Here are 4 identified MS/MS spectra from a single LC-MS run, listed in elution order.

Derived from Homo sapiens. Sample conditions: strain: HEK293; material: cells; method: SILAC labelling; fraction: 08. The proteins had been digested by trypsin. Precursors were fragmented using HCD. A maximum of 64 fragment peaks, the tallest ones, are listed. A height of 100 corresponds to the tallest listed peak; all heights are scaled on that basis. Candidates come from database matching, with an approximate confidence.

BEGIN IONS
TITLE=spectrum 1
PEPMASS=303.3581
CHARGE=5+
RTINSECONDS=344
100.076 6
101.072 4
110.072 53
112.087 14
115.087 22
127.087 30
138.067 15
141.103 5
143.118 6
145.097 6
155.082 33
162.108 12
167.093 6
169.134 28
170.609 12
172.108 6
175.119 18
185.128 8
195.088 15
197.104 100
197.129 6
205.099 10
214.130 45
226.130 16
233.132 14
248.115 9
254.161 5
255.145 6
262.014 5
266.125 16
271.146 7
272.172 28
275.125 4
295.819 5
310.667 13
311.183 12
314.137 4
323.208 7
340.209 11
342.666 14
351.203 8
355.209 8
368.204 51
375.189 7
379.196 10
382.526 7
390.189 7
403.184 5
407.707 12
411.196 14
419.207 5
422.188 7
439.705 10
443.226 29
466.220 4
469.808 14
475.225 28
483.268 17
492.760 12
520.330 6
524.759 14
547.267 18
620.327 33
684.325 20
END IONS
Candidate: GRPGPVAGHHQM(ox)PR (very strong, 99%)
Mods: oxidation on M12
Explained intensity: 79%
From protein: Protein transport protein Sec31A (SEC31A, O94979)
Protein positions: 812-825
Precursor neutral mass: 1511.754 Da
Assigned peaks: [(101.072, "imm Q"), (110.072, "imm H"), (112.087, "imm R-NH3"), (127.087, "int(PG-CO)"), (155.082, "int(PG)"), (167.093, "int(GH-CO)"), (169.134, "int(PV-CO)"), (175.119, "y1"), (195.088, "int(GH)"), (197.104, "b2-NH3"), (197.129, "int(PV)"), (214.130, "b2"), (233.132, "b5++"), (254.161, "y2-H2O"), (255.145, "y2-NH3"), (266.125, "int(HQ)"), (272.172, "y2"), (275.125, "int(HH)"), (310.667, "y5-CH4SO++"), (311.183, "b3"), (340.209, "a4"), (342.666, "y5++"), (351.203, "int(PGPV)"), (355.209, "y3-CH4SO"), (368.204, "b4"), (379.196, "y6-CH4SO++"), (382.526, "y10+++"), (403.184, "int(HHQ)"), (407.707, "y7-CH4SO++"), (411.196, "y6++"), (419.207, "y3"), (439.705, "y7++"), (443.226, "y8-CH4SO++"), (475.225, "y8++"), (483.268, "y4-CH4SO"), (492.760, "y9-CH4SO++"), (524.759, "y9++"), (547.267, "y4"), (620.327, "y5-CH4SO"), (684.325, "y5")]

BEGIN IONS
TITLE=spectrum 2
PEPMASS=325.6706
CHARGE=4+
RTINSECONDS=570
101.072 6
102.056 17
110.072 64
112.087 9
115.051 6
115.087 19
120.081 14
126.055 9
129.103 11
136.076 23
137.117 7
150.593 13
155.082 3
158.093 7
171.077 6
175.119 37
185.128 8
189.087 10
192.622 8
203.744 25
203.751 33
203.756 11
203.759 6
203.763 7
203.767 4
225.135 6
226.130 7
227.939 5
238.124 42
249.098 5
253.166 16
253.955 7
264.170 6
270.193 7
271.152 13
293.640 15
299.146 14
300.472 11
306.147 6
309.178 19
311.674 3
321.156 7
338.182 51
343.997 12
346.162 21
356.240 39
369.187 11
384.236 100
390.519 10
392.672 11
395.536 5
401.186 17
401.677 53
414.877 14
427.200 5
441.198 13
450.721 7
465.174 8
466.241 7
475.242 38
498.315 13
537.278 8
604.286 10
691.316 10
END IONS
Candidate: LRGGPQSEHYR (very strong, 99%)
Mods: none
Explained intensity: 62%
From protein: Ceramide-1-phosphate transfer protein (CPTP, Q5TA50)
Protein positions: 67-77
Precursor neutral mass: 1298.653 Da
Assigned peaks: [(101.072, "imm Q"), (102.056, "imm E"), (110.072, "imm H"), (112.087, "imm R-NH3"), (115.051, "int(GG)"), (136.076, "imm Y"), (155.082, "int(GP)"), (158.093, "y1-NH3"), (175.119, "y1"), (192.622, "b4++"), (238.124, "y3++"), (253.166, "b2-NH3"), (270.193, "b2"), (271.152, "int(RGG)"), (293.640, "y4-H2O++"), (306.147, "y7+++"), (321.156, "y2-NH3"), (338.182, "y2"), (346.162, "y5++"), (356.240, "a4"), (384.236, "b4"), (401.186, "y6-H2O++"), (401.677, "y6-NH3++"), (475.242, "y3"), (604.286, "y4"), (691.316, "y5")]

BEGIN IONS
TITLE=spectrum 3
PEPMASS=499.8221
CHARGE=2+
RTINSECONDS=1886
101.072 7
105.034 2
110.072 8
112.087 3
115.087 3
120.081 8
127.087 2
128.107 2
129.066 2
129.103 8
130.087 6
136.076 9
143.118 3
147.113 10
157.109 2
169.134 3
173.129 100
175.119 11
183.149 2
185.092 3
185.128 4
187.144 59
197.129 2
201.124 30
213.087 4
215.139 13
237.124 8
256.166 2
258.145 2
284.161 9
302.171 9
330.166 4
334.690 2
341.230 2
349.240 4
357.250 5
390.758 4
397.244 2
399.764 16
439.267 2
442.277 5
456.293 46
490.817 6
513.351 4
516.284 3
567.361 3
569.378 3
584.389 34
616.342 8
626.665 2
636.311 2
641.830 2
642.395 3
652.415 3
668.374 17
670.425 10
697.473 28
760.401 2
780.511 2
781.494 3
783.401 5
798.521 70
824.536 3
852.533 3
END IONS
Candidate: SLTLARPLK (very strong, 99%)
Mods: none
Explained intensity: 70%
From protein: ATP-dependent RNA helicase DDX54 (DDX54, Q8TDD1)
Protein positions: 460-468
Precursor neutral mass: 997.630 Da
Assigned peaks: [(112.087, "imm R-NH3"), (129.103, "y1-H2O"), (130.087, "y1-NH3"), (147.113, "y1"), (173.129, "a2"), (185.128, "int(LA)"), (187.144, "int(LT-CO)"), (197.129, "int(LT-H2O)"), (201.124, "b2"), (215.139, "int(LT)"), (284.161, "b3-H2O"), (302.171, "b3"), (341.230, "int(LAR)"), (349.240, "y6++"), (357.250, "y3"), (390.758, "y7-H2O++"), (397.244, "b4-H2O"), (399.764, "y7++"), (442.277, "int(TLAR)"), (490.817, "p-H2O++"), (513.351, "y4"), (567.361, "y5-NH3"), (584.389, "y5"), (642.395, "b6"), (697.473, "y6"), (780.511, "y7-H2O"), (781.494, "y7-NH3"), (798.521, "y7"), (824.536, "a8"), (852.533, "b8")]

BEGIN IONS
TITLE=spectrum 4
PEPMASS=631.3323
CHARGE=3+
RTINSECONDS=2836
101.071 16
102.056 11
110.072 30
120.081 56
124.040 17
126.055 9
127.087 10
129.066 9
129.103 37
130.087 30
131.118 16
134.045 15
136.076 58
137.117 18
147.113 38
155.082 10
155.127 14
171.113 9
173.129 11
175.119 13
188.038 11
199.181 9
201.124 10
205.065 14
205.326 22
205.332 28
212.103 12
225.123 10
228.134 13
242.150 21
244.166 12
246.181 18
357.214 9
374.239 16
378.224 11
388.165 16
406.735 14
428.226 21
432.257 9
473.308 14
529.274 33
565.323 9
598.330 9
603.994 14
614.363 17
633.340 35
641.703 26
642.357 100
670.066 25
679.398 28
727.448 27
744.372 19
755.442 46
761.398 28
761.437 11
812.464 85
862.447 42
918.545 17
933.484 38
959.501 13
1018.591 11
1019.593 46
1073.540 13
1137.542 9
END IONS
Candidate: RVGDTLLGM(ox)ATQC(cam)VQVK (very strong, 99%)
Mods: oxidation on M9 and carbamidomethylation on C13
Explained intensity: 55%
Precursor neutral mass: 1890.975 Da
Assigned peaks: [(101.071, "imm Q"), (129.103, "y1-H2O"), (130.087, "y1-NH3"), (147.113, "y1"), (171.113, "int(LG)"), (205.065, "int(GM(ox))"), (228.134, "int(VQ)"), (246.181, "y2"), (357.214, "y3-NH3"), (374.239, "y3"), (378.224, "b7++"), (388.165, "int(QC(cam)V)"), (406.735, "b8++"), (428.226, "b4"), (473.308, "y4"), (529.274, "b5"), (614.363, "a6"), (633.340, "y5"), (642.357, "b6"), (727.448, "a7"), (744.372, "y6-NH3"), (755.442, "b7"), (761.398, "y6"), (812.464, "b8"), (862.447, "y7"), (933.484, "y8"), (959.501, "b9"), (1073.540, "y10-CH4SO"), (1137.542, "y10")]